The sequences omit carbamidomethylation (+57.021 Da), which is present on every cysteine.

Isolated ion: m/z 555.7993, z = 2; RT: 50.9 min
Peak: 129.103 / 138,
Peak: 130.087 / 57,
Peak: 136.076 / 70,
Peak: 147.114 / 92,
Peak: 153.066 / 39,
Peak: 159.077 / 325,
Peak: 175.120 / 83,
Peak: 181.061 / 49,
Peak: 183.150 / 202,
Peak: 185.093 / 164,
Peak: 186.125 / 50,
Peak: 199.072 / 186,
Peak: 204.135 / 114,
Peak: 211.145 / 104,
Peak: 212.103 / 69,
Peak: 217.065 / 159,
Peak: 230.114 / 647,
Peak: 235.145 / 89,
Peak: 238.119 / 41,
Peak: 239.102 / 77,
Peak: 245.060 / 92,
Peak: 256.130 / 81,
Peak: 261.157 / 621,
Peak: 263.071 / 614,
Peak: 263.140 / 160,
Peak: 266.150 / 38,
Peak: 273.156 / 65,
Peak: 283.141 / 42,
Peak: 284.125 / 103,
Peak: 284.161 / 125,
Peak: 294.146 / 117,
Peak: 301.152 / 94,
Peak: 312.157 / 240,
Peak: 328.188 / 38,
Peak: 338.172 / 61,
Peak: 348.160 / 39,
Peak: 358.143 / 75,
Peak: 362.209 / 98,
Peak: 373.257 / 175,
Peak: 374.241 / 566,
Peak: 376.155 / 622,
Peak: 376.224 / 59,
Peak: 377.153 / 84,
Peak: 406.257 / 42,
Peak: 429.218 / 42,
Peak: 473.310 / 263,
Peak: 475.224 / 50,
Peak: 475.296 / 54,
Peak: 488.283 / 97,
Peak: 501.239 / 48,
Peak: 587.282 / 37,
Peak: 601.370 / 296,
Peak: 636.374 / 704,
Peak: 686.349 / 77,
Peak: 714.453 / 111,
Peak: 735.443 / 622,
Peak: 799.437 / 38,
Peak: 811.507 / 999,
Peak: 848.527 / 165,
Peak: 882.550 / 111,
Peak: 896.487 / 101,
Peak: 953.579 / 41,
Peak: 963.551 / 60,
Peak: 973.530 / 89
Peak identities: 147.114: y1 +K | 204.135: y2 +G | 261.157: y3 +G | 374.241: y4 +I | 473.310: y5 +V | 636.374: y6 +Y | 735.443: y7 +V | 848.527: y8 +L | 963.551: y9 +D | 263.071: b2 +M(ox)D | 376.155: b3 +L | 475.224: b4 +V | 129.103: y1-H2O | 130.087: y1-NH3 | 186.125: y2-H2O | 199.072: b2-CH4SO | 245.060: b2-H2O | 312.157: b3-CH4SO | 358.143: b3-H2O | 348.160: a3 | 235.145: int. VY-CO | 263.140: int. VY | 328.188: int. DLV | 362.209: int. VYV | 376.224: int. LVY | 475.296: int. LVYV | 136.076: Y immonium
Proposed sequence: M(ox)DLVYVIGGK
Probability correct: 99%
Mods: oxidation on M1; Monoisotopic mass: 1109.5791 Da; Precursor mass error: +4.5 ppm; Bond coverage: 9 of 9; Organism: Homo sapiens; Precursor neutral mass: 1109.584 Da; Order taken from the database: none

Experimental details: Species sampled: Homo sapiens. Precursors were fragmented using HCD.